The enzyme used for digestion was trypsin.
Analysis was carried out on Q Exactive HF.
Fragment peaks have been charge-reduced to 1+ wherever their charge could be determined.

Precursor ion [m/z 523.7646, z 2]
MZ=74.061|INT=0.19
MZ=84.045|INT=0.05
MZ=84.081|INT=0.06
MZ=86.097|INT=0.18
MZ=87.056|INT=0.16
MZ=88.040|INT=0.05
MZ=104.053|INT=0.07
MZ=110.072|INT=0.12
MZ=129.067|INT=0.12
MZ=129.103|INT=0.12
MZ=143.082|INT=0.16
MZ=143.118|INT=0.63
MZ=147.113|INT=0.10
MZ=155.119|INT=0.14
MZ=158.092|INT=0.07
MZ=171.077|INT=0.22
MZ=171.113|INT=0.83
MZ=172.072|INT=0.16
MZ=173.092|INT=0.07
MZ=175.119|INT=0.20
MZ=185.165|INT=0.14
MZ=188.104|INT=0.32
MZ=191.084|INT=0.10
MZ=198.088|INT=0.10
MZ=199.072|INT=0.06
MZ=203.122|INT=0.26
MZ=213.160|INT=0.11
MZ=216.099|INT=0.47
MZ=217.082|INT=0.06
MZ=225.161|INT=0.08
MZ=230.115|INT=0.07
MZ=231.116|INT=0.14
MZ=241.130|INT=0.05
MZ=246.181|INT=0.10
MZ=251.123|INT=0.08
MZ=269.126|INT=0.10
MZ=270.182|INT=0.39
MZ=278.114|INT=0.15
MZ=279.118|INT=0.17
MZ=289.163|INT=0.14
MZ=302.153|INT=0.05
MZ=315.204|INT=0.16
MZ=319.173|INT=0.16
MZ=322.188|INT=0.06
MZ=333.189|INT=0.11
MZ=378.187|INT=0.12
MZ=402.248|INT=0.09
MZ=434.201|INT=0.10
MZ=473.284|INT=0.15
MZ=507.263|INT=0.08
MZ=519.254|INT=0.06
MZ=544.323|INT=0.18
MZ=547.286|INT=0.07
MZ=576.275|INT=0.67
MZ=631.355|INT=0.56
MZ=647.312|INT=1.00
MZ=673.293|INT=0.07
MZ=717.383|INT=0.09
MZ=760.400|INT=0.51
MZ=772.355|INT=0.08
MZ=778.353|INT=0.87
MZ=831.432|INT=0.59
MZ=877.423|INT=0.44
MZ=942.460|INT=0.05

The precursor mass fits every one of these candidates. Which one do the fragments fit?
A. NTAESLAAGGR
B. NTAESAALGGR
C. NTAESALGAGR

B - NTAESAALGGR. Matching the b and y ions to the spectrum gives 7 for A, 9 for B and 7 for C.

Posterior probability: 99%
Fragment assignments:
* 74.061 = immonium T
* 84.045 = immonium E-H2O
* 86.097 = immonium L/I
* 87.056 = a1+
* 158.092 = y1-NH3+
* 175.119 = y1+
* 188.104 = a2+
* 198.088 = b2-H2O+
* 199.072 = b2-NH3+
* 216.099 = b2+
* 230.115 = int. SAA
* 269.126 = b3-H2O+
* 289.163 = y3+
* 402.248 = y4+
* 473.284 = y5+
* 544.323 = y6+
* 631.355 = y7+
* 760.400 = y8+
* 831.432 = y9+